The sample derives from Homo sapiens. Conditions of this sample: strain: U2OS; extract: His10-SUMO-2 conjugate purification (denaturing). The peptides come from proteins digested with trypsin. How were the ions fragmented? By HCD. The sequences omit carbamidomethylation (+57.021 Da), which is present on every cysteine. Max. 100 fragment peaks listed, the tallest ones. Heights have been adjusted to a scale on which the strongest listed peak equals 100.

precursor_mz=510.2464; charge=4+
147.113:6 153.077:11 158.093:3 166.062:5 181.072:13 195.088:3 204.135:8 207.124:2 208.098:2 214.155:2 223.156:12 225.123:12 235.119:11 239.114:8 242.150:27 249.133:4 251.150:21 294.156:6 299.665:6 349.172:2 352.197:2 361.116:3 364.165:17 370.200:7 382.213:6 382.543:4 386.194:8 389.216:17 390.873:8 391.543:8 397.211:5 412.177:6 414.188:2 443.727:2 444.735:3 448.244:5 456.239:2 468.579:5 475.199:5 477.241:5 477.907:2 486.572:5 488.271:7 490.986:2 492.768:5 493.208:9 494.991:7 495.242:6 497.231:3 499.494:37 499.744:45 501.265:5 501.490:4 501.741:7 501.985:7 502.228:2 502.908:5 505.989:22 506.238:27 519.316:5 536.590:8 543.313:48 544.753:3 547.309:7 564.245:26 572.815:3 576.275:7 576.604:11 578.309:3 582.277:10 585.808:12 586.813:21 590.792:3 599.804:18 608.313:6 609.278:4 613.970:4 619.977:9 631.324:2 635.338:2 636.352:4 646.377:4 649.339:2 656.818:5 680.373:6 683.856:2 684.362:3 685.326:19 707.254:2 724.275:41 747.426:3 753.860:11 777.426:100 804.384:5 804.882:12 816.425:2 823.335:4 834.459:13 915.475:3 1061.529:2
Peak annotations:
* 147.11 = y1 +K
* 204.14 = y2 +G
* 364.17 = y3 +C
* 493.21 = y4 +E
* 564.25 = y5 +A
* 724.28 = y6 +C
* 412.18 = y7++ +V
* 656.82 = y11++
* 685.33 = y12++ +G
* 753.86 = y13++ +H
* 502.91 = y13+++
* 804.38 = y14++ +T
* 536.59 = y14+++
* 582.28 = y15+++ +H
* 619.98 = y16+++ +L
* 181.07 = b1 +[Carbamyl]-H
* 294.16 = b2 +L
* 608.31 = b10++
* 475.20 = y4-H2O
* 707.25 = y6-NH3
* 599.80 = b10-NH3++
* 649.34 = b11-NH3++
* 153.08 = a1
* 505.99 = precursor-NH3++++
* 352.20 = int LHT
* 361.12 = int CAE
* 448.24 = int HGPR
* 506.24 = precursor-NH3++++ 13C
Shortlist:
1. [Carbamyl]-HLHTHGPRVHVCAECGK [99%]
Mods: carbamylation on the N-terminus
Explained intensity: 32%
Species: Homo sapiens
Measured neutral mass: 2036.956 Da
Order not fixed by the main ion series: P7-H10